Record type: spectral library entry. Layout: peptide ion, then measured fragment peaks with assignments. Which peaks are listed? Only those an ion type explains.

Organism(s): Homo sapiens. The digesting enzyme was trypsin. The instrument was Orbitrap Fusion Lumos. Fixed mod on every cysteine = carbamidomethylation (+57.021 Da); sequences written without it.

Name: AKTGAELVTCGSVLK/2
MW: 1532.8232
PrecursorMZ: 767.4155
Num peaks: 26
129.101 100 y1-H2O
130.086 8 y1-NH3
147.112 13 y1
183.112 7 b2-NH3
200.139 52 b2
230.114 6 int(TGA)
260.196 20 y2
283.176 6 b3-H2O
301.187 10 b3
358.207 5 b4
359.154 9 int(TGAE)
503.312 11 y5
558.280 5 b6
663.348 14 y6
731.901 14 y14++
758.411 13 parent-H2O++
764.395 42 y7
770.444 7 b8
863.462 33 y8
976.546 32 y9
1105.593 32 y10
1176.617 17 y11
1233.650 38 y12
1256.639 6 b13-H2O
1316.690 13 y13-H2O
1334.699 64 y13
Estimated confidence: 0.99